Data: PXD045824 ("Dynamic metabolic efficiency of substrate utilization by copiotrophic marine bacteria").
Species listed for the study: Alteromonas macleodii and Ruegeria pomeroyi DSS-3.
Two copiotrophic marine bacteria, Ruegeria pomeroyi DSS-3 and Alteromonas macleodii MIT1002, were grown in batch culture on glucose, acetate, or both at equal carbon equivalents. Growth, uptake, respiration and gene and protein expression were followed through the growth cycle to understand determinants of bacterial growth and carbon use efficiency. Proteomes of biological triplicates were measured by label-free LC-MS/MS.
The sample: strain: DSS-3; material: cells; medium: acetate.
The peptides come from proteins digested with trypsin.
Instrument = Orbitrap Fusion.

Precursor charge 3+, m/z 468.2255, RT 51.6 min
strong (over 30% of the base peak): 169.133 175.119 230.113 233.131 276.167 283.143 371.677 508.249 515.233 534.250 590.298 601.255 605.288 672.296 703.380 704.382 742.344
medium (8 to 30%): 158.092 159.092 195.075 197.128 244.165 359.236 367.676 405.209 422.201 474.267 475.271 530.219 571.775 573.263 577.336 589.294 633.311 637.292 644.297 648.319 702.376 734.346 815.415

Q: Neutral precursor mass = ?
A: 1401.655 Da, where the mass equals 3 times (m/z − 1.00728).

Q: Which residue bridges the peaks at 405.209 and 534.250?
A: Here the gap is 129.041, a match for glutamate (E) with its residue mass of 129.043.

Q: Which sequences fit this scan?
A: M(ox)LIDATHAEETR
P(correct): 0.99

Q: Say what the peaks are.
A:
605.288	y5
175.119	y1
233.131	a2
276.167	y2
371.677	y6++
742.344	y6
534.250	y4
515.233	y9++
422.201	y7++
405.209	y3
197.128	b2-CH4SO
158.092	y1-NH3
571.775	y10++

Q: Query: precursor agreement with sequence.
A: The calculated m/z equals 468.2259; accordingly, the error equals -0.8 ppm.

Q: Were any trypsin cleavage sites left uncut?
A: None present.

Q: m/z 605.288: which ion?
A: You are looking at y5 at m/z 605.288, which corresponds to the last 5 residues (AEETR), charge 1+.